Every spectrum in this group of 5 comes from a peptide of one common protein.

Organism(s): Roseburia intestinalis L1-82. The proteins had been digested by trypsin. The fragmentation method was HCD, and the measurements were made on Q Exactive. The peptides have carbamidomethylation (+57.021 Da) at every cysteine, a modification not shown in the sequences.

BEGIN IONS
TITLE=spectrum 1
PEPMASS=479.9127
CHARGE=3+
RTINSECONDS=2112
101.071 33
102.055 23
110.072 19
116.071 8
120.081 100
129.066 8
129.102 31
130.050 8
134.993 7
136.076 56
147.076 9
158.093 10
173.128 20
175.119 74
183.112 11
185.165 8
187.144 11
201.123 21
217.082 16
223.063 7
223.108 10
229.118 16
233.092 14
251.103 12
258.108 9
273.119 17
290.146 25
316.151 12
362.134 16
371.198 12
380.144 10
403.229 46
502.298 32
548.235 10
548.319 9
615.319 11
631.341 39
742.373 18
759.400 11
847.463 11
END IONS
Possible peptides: {"YSEVSIQEVIDR": "very high"}
Interpreted peaks: 175.119 [y1]; 136.076 [Imm-Y]; 403.229 [y3]; 631.341 [y5]; 101.071 [Imm-Q]; 502.298 [y4]; 290.146 [y2]; 102.055 [Imm-E]; 201.123 [int(SI)]; 173.128 [int(SI-CO)]; 742.373 [y6-NH3]; 273.119 [y2-NH3]; 217.082 [int(SE)]; 362.134 [b3-H2O]; 229.118 [int(EV)]; 233.092 [b2-H2O]; 371.198 [y6-H2O^2]; 316.151 [int(SEV)]; 251.103 [b2]; 759.400 [y6]; 183.112 [int(SI-H2O)]; 223.108 [a2]; 380.144 [b3]; 548.235 [b5-H2O]; 158.093 [y1-NH3]; 258.108 [int(QE)]

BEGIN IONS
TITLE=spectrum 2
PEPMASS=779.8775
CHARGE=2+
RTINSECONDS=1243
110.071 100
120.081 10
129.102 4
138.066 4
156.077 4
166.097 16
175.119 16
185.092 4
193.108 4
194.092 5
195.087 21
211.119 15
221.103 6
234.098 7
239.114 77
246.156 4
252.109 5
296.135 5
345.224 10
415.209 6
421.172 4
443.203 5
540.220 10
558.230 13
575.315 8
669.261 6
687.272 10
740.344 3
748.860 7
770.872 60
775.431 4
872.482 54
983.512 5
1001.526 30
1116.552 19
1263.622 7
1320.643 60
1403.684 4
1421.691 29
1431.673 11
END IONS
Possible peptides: {"HTGFDEPTVTEVAR": "very high"}
Interpreted peaks: 110.071 [Imm-H]; 239.114 [b2]; 1320.643 [y12]; 770.872 [prec-H2O^2]; 872.482 [y8]; 1001.526 [y9]; 1421.691 [y13]; 1116.552 [y10]; 175.119 [y1]; 211.119 [a2]; 558.230 [b5]; 345.224 [y3]; 120.081 [Imm-F]; 540.220 [b5-H2O]; 687.272 [b6]; 575.315 [y5]; 1263.622 [y11]; 669.261 [b6-H2O]; 415.209 [a4]; 221.103 [b2-H2O]; 443.203 [b4]; 296.135 [b3]; 983.512 [y9-H2O]; 775.431 [y7]; 421.172 [int(TGFD)]; 1403.684 [y13-H2O]; 246.156 [y2]

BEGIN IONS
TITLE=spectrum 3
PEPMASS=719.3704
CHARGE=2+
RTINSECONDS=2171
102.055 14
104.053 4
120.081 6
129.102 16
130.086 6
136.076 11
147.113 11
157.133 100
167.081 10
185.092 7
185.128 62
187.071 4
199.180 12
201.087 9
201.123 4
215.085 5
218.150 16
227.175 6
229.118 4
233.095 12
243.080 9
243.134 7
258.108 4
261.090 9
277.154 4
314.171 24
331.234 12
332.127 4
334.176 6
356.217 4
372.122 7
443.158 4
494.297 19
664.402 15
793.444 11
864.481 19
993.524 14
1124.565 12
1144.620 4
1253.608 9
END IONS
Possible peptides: {"AIEMEAEGIYLAK": "very high"}
Interpreted peaks: 157.133 [a2]; 185.128 [b2]; 314.171 [b3]; 864.481 [y8]; 494.297 [y4]; 218.150 [y2]; 129.102 [y1-H2O]; 664.402 [y6]; 102.055 [Imm-E]; 993.524 [y9]; 233.095 [int(EM-CO)]; 1124.565 [y10]; 331.234 [y3]; 147.113 [y1]; 136.076 [Imm-Y]; 793.444 [y7]; 1253.608 [y11]; 243.080 [int(EM-H2O)]; 261.090 [int(EM)]; 201.087 [int(EA)]; 243.134 [int(IE)]; 334.176 [int(GIY)]; 130.086 [y1-NH3]; 104.053 [Imm-M]; 332.127 [int(MEA)]; 277.154 [int(IY)]; 201.123 [y2-NH3]; 258.108 [int(AEG)]; 187.071 [int(EG)]

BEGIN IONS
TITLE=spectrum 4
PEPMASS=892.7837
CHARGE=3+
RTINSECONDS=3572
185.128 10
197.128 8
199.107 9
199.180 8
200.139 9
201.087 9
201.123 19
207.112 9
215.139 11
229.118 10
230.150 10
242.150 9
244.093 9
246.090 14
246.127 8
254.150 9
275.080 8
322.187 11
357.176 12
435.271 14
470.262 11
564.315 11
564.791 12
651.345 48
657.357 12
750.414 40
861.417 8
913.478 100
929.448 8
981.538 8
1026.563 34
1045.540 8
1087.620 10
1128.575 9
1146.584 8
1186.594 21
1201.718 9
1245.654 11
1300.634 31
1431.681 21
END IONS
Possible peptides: {"TKADQIGM(+15.99)LATVMNCIYVSEIFR": "very high"}
Interpreted peaks: 913.478 [y7]; 651.345 [y5]; 750.414 [y6]; 1026.563 [y8]; 1300.634 [y10]; 1431.681 [y11]; 1186.594 [y9]; 201.123 [int(TV)]; 246.090 [int(MN)]; 435.271 [y3]; 657.357 [b6]; 564.791 [b11-H2O^2]; 357.176 [int(DQI)]; 564.315 [y4]; 1245.654 [b12]; 322.187 [y2]; 230.150 [b2]; 185.128 [int(LA)]; 244.093 [int(DQ)]; 1128.575 [b11-H2O]; 200.139 [int(KA)]; 242.150 [int(QI)]; 861.417 [b8]; 1146.584 [b11]; 1045.540 [b10]; 275.080 [int(NC)]; 981.538 [b10-CH4SO]

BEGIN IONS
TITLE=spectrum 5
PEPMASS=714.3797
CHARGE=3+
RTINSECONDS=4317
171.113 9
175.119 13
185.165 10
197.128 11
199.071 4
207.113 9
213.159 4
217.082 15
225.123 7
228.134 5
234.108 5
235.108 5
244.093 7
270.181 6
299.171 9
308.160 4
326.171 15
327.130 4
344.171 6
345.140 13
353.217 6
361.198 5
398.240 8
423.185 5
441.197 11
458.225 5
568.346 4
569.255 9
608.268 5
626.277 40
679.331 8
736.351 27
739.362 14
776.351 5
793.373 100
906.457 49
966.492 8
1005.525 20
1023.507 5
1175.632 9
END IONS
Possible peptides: {"(-17.03)-QITDQGIQVGIVIGGGNFWR": "very high"}
Interpreted peaks: 793.373 [y7]; 906.457 [y8]; 626.277 [b6]; 736.351 [y6]; 1005.525 [y9]; 217.082 [int(TD)]; 326.171 [b3]; 739.362 [b7]; 345.140 [int(TDQ)]; 175.119 [y1]; 197.128 [a2]; 441.197 [b4]; 185.165 [int(IV-CO)]; 207.113 [b2-H2O]; 569.255 [b5]; 299.171 [int(QGI)]; 1175.632 [y11]; 171.113 [int(GI)]; 679.331 [y5]; 966.492 [b9]; 398.240 [int(GIQV)]; 225.123 [b2]; 244.093 [int(DQ)]; 344.171 [y2-NH3]; 270.181 [int(VGI)]; 458.225 [int(ITDQ)]; 776.351 [y7-NH3]; 1023.507 [b10]; 361.198 [y2]; 423.185 [b4-H2O]; 608.268 [b6-H2O]; 228.134 [int(QV)]; 213.159 [int(IV)]; 308.160 [b3-H2O]; 327.130 [int(TDQ-H2O)]; 199.071 [int(TD-H2O)]

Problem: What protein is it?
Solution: Uridylate kinase (pyrH, C7GFX5).

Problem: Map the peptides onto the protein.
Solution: HTGFDEPTVTEVAR (18-31), QITDQGIQVGIVIGGGNFWR (35-54), TKADQIGMLATVMNCIYVSEIFR (64-86), AIEMEAEGIYLAK (143-155), YSEVSIQEVIDR (174-185).

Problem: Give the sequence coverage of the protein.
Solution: The protein has 231 residues and they cover 82 of them (35%).